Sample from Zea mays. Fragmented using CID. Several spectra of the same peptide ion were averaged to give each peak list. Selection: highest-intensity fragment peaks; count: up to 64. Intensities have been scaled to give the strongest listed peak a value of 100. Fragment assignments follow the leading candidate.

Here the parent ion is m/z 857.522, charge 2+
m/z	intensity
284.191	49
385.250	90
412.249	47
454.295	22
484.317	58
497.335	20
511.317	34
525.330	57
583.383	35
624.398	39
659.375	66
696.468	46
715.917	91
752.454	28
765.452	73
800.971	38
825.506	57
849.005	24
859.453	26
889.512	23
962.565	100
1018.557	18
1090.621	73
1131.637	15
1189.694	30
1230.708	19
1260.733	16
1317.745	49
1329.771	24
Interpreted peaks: 385.25 is y3 | 484.32 is y4 | 583.38 is y5 | 696.47 is y6 | 825.51 is y7 | 962.57 is y8 | 1090.62 is y9 | 1189.69 is y10 | 1260.73 is y11 | 1317.75 is y12 | 659.38 is y12^2+ | 715.92 is y13^2+ | 765.45 is y14^2+ | 800.97 is y15^2+ | 284.19 is b3 | 454.30 is b5 | 525.33 is b6 | 624.40 is b7 | 752.45 is b8 | 889.51 is b9 | 1018.56 is b10 | 1131.64 is b11 | 1230.71 is b12 | 1329.77 is b13 | 497.34 is a6 | 849.01 is precursor-NH3^2+
Best hit: IAVIGAVQHELVVPLR 99%
Modified residues: none | Backbone bonds with an ion: 13 of 15 | Order not shown by the fragments: P14-R16